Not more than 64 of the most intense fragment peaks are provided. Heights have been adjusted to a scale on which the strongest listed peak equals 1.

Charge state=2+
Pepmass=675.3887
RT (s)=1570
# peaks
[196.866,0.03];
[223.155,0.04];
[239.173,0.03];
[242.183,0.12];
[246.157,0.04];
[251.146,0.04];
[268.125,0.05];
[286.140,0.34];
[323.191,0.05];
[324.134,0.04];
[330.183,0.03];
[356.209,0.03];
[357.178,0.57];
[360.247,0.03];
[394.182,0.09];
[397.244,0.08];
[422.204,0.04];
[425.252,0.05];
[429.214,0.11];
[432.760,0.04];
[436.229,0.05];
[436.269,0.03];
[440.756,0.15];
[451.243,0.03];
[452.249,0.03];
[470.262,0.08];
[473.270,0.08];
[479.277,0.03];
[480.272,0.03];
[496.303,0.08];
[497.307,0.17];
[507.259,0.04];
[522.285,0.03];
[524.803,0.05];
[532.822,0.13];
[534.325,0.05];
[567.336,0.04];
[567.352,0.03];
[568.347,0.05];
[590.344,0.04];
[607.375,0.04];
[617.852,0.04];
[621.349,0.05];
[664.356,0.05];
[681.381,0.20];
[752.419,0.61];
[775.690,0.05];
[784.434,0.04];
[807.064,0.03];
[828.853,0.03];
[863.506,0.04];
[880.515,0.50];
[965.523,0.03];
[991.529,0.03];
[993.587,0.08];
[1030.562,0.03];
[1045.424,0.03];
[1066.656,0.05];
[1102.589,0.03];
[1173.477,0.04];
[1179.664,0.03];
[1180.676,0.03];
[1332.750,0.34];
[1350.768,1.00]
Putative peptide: GLDALKANAHLAR (99%)
PTMs: none
Formula: C58H100N20O17
Theoretical neutral mass: 1348.7575 Da
Intensity explained: 52%
Bonds covered: 10 of 12
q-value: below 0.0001
From protein: Alanine dehydrogenase (CCNA_03689, A0A0H3CC84)
Residues: 328-340
Identified fragments: 246.157 = y(2), 496.303 = y(4), 567.336 = y(5), 681.381 = y(6), 752.419 = y(7), 880.515 = y(8), 440.756 = y(8)++, 993.587 = y(9), 497.307 = y(9)++, 532.822 = y(10)++, 1179.664 = y(11), 590.344 = y(11)++, 286.140 = b(3), 357.178 = b(4), 470.262 = b(5), 991.529 = b(10), 479.277 = y(4)-NH3, 664.356 = y(6)-NH3, 452.249 = b(5)-H2O, 394.182 = internal ANAH, 436.229 = internal NAHL, 1180.676 = y(11) isotope

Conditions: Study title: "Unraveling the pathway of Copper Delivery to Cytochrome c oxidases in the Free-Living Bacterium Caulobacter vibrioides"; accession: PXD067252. Sample: Caulobacter vibrioides NA1000. Sample details: strain: NA1000; material: whole cells. The digest was prepared with trypsin. These spectra were measured on timsTOF Pro.